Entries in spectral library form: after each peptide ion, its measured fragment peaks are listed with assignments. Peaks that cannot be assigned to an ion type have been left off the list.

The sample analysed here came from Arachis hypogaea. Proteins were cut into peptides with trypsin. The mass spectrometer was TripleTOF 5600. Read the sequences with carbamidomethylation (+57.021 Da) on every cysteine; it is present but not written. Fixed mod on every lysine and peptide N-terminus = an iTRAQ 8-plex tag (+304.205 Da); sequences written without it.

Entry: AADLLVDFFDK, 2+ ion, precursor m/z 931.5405
305.211 35 tag ion
376.249 36 b1
447.279 13 b2
451.319 100 y1
562.303 57 b3
675.397 22 b4
860.490 45 y4
887.556 37 b6
1002.573 17 b7
1074.597 17 y6
1187.659 21 y7
1300.746 19 y8
1411.748 29 b10
1486.809 31 y10
Confidence in the match: confident

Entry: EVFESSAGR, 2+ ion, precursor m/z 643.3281
112.086 1 imm. R-NH3
158.094 2 y1-NH3
175.119 5 y1
215.115 2 y2-NH3
390.211 1 y4
434.252 10 b1
460.214 1 y5-NH3
477.240 8 y5
505.328 1 a2
533.328 3 b2
606.288 2 y6
680.385 3 b3
735.341 1 y7-H2O
753.347 4 y7
809.427 3 b4
834.414 1 y8-H2O
852.411 8 y8
896.466 1 b5
965.491 1 b6-H2O
1036.507 2 b7-H2O
1285.661 100 precursor
Confidence in the match: confident

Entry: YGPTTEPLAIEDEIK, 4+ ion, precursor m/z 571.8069
136.076 20 imm. Y
305.213 24 tag ion
440.283 8 a1
451.315 100 y1
468.270 22 b1
469.263 6 y5 2+
525.294 14 b2
723.385 8 b4
808.482 5 y4
824.432 5 b5
935.486 9 b6-H2O
937.528 5 y5
953.474 10 b6
Confidence in the match: confident